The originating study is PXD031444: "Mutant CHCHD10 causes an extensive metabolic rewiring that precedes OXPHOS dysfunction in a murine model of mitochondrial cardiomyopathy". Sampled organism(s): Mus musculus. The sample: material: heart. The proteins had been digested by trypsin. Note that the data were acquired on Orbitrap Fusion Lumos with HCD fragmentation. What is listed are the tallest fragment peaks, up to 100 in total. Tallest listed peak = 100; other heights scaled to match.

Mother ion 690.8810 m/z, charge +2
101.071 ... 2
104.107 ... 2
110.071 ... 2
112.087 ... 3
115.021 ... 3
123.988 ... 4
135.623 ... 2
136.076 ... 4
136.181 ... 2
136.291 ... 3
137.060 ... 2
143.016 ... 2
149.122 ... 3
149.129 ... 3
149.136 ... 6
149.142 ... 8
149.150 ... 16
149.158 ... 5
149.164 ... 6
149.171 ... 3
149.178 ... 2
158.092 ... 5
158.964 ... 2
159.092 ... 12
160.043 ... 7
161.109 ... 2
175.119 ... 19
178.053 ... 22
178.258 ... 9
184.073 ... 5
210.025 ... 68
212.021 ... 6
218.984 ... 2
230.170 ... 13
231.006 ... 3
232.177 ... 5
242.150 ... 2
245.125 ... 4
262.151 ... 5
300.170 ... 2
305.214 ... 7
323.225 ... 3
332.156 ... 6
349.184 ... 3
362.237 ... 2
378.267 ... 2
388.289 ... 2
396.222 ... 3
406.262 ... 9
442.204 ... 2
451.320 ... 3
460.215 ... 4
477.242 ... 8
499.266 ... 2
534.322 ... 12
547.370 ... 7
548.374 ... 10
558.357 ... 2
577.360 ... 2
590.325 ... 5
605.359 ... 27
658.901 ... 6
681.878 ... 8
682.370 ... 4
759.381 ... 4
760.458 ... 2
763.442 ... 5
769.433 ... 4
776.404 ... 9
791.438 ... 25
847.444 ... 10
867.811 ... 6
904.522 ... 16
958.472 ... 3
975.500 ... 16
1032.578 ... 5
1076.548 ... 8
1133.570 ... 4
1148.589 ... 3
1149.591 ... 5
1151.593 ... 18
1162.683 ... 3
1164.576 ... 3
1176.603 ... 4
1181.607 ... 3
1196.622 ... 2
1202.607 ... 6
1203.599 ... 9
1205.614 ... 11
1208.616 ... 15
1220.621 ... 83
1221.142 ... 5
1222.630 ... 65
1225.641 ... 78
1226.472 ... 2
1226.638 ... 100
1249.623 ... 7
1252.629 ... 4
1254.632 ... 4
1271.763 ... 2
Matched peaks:
175.119 → y1 +R
262.151 → y2 +S
349.184 → y3 +S
477.242 → y4 +Q
590.325 → y5 +L
776.404 → y6 +W
847.444 → y7 +A
975.500 → y8 +Q
406.262 → b1 +(+304.21)-T
534.322 → b2 +Q
605.359 → b3 +A
791.438 → b4 +W
904.522 → b5 +L
1032.578 → b6 +Q
158.092 → y1-NH3
245.125 → y2-NH3
332.156 → y3-NH3
460.215 → y4-NH3
759.381 → y6-NH3
958.472 → y8-NH3
378.267 → a1
577.360 → a3
763.442 → a4
681.878 → prec-H2O 2+
682.370 → prec-NH3 2+
499.266 → internal QAWL
101.071 → Imm-Q
112.087 → Imm-R-NH3
159.092 → Imm-W
305.214 → whole tag
Putative peptide: (+304.21)-TQAWLQSSR (very strong)
Elemental formula: C54[13C]7H98N16[15N]2O18; Monoisotopic mass: 1379.7482 Da; Precursor mass error: -0.5 ppm; Intensity explained: 25%; From protein: Apolipoprotein C-IV (Apoc4, Q61268)